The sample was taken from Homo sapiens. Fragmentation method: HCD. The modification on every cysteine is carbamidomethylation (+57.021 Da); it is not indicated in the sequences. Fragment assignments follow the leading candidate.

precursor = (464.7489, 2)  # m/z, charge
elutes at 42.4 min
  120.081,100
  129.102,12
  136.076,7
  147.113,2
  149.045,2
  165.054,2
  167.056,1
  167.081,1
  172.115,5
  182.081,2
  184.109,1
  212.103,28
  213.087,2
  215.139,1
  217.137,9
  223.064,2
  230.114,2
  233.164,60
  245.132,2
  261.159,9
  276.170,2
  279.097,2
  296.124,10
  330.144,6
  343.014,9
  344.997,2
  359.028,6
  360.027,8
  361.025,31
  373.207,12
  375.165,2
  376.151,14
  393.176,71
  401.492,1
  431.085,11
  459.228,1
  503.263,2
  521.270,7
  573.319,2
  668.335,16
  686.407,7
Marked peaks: y1 +Y 182.081, y2 +N 296.124, y3 +P 393.176, y4 +K 521.270, y5 +F 668.335, b2 +FL 261.159, y2-17 279.097, y3-18 375.165, y3-17 376.151, y4-18 503.263, a2 233.164, int(PN-28) 184.109, int(PN) 212.103, int(FK) 276.170, Imm-F 120.081, Imm-Y 136.076
Top candidate: FLFKPNY
Est. probability: 0.99
Mods: none; Calculated mass: 927.4854 Da; Error: -2.4 ppm; Share of listed intensity explained: 70%; From protein: Inactive peptidyl-prolyl cis-trans isomerase FKBP6 (FKBP6, O75344); Position in protein: 110-116; Precursor neutral mass: 927.483 Da